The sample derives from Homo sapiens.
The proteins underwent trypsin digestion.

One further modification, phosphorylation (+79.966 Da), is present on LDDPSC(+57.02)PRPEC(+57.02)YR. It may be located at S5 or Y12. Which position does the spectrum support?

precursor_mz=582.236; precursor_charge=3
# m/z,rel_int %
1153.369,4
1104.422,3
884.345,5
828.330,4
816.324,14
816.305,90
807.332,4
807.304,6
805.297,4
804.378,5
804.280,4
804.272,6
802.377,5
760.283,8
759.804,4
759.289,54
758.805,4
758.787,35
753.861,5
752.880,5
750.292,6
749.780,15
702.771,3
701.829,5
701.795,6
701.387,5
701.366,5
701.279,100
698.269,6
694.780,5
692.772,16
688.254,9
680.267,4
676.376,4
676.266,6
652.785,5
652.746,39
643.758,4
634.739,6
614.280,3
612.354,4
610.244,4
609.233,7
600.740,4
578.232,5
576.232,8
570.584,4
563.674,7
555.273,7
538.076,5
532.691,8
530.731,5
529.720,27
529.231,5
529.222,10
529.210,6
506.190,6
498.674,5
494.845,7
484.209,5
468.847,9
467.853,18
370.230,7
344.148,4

Compatible with y7^2+ at 529.222, y8^2+ at 609.233 and b6 at 688.254: Y12. Not compatible: S5. The site is Y12: LDDPSC(+57.02)PRPEC(+57.02)Y(+79.97)R.

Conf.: almost certain
Fragment matches: 344.15 [b3] | 467.85 [y10^3+] | 529.22 [y7^2+] | 576.23 [precursor-H2O^3+] | 609.23 [y8^2+] | 652.75 [y9^2+] | 688.25 [b6] | 692.77 [y10-NH3^2+] | 701.28 [y10^2+] | 749.78 [y11-H2O^2+] | 758.79 [y11^2+] | 759.29 [y11^2+ 13C] | 804.27 [y5] | 807.30 [y12-H2O^2+] | 816.31 [y12^2+]